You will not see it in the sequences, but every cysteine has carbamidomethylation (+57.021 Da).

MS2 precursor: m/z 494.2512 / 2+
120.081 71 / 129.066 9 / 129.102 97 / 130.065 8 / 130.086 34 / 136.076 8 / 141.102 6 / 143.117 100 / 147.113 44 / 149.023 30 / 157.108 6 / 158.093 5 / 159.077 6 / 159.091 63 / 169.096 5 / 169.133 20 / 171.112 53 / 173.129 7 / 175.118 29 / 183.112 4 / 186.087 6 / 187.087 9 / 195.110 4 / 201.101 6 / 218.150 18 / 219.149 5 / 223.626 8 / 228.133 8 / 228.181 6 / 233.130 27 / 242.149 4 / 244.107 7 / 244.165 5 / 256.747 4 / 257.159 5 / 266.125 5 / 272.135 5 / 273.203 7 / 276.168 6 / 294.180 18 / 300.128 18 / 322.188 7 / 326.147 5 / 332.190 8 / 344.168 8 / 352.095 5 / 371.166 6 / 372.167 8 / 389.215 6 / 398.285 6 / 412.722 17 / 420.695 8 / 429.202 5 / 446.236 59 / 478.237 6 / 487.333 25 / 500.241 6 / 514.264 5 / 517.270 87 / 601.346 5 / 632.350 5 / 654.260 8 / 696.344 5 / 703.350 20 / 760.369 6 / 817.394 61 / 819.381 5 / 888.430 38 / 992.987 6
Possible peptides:
1. VAGGWAGGNAK [secure]
Molecular formula: C43H66N14O13
Error: -5.6 ppm
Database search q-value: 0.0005
Precursor neutral mass: 986.488 Da
Stretches of unproven order: none
Peaks accounted for:
- 147.113: y1 +K
- 218.150: y2 +A
- 332.190: y3 +N
- 389.215: y4 +G
- 446.236: y5 +G
- 517.270: y6 +A
- 703.350: y7 +W
- 760.369: y8 +G
- 817.394: y9 +G
- 888.430: y10 +A
- 171.112: b2 +VA
- 228.133: b3 +G
- 129.102: y1-H2O
- 130.086: y1-NH3
- 429.202: y5-NH3
- 500.241: y6-NH3
- 143.117: a2
- 129.066: internal AG
- 158.093: internal NA-CO
- 186.087: internal NA
- 244.107: internal GW
- 300.128: internal AGGN
- 372.167: internal AGGW
- 159.091: imm. W

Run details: The sample is from Mus musculus. Recorded for this sample: material: male germ cells; fraction: fraction 5. Digestion was done with trypsin. MS instrument: Q Exactive HF | fragmentation: HCD.